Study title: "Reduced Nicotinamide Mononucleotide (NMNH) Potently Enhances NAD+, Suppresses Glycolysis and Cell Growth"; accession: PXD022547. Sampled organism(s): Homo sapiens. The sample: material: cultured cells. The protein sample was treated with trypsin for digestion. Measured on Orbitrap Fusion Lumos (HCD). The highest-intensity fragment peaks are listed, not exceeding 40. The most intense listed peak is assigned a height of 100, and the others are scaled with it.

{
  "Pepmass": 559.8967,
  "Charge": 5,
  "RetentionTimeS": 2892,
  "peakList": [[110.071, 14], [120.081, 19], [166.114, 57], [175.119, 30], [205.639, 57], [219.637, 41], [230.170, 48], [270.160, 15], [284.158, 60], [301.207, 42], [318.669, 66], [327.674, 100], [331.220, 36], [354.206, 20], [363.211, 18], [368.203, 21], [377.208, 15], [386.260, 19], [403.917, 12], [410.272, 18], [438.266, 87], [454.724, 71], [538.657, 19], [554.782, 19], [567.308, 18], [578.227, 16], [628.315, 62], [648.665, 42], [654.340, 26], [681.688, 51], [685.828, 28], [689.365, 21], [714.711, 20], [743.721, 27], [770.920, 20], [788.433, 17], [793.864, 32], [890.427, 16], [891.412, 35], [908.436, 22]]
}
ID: (+229.16)-AHESVVK(+229.16)SEDFSLPAYMDRR (99%)
Modifications: a TMT 6/10/11-plex tag on the N-terminus and a TMT 6/10/11-plex tag on K7 | Elemental formula: C117[13C]8H197N31[15N]2O37S | Explained intensity: 88% | Organism: Homo sapiens | Observed mass: 2794.447 Da
What each peak is: 110.071: imm(H), 120.081: imm(F), 166.114: y(2)++, 175.119: y(1)+, 219.637: b(2)++, 230.170: tag ion, 284.158: b(3)++, 301.207: b(1)+, 318.669: b(4)-H2O++, 327.674: b(4)++, 331.220: y(2)+, 368.203: b(5)-H2O++, 377.208: b(5)++, 403.917: b(7)+++, 410.272: a(2)+, 438.266: b(2)+, 454.724: y(7)++, 554.782: y(9)++, 567.308: b(3)+, 578.227: int. PAYMD, 628.315: y(10)++, 648.665: y(14)+++, 654.340: b(4)+, 681.688: y(15)+++, 685.828: y(11)++, 689.365: int. K(+229.16)SED, 714.711: y(16)+++, 743.721: y(17)+++, 770.920: b(10)++, 793.864: y(13)++, 890.427: y(7)-H2O+, 891.412: y(7)-NH3+, 908.436: y(7)+